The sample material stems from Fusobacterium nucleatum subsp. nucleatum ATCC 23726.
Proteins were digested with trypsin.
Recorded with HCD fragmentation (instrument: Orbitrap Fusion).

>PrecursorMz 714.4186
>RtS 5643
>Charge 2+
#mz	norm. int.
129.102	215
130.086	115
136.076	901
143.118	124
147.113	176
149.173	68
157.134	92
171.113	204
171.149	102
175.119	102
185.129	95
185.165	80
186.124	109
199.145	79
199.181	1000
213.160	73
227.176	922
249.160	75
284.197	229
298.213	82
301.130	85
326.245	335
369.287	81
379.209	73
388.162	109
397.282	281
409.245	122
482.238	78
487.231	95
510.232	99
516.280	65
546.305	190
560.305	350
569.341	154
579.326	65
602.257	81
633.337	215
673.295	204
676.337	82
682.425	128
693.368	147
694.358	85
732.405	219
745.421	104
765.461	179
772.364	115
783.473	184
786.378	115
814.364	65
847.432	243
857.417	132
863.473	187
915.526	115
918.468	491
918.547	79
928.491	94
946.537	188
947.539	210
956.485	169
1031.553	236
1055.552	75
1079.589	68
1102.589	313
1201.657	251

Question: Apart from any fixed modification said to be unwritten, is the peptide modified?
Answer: None to report.

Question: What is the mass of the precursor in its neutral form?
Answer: By the relation M = (m/z − 1.00728) × 2, M is 1426.823 Da.

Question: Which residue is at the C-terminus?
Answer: K, lysine.

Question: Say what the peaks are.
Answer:
* 147.113 = y1 +K
* 409.245 = y3 +YV
* 546.305 = y4 +H
* 633.337 = y5 +S
* 732.405 = y6 +V
* 847.432 = y7 +D
* 918.468 = y8 +A
* 1031.553 = y9 +I
* 516.280 = y9++
* 1102.589 = y10 +A
* 1201.657 = y11 +V
* 227.176 = b2 +LI
* 326.245 = b3 +V
* 397.282 = b4 +A
* 129.102 = y1-H2O
* 130.086 = y1-NH3
* 199.181 = a2
* 369.287 = a4
* 143.118 = int(VA-CO)
* 157.134 = int(AI-CO)
* 171.113 = int(VA)
* 185.129 = int(AI)
* 185.165 = int(IV-CO)
* 213.160 = int(IV)
* 284.197 = int(IVA)
* 301.130 = int(HY)
* 388.162 = int(SHY)
* 487.231 = int(VSHY)
* 136.076 = immonium Y

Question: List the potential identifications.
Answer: LIVAIADVSHYVK (prob. 99%)
Probably mixed in: RVEIALTYIYGIGKPTSQK, 3+, precursor 713.07. Ions: y5 560.305, b5 569.341, b6 682.425, y7 745.421, b7 783.473, y9 915.526, b8 946.537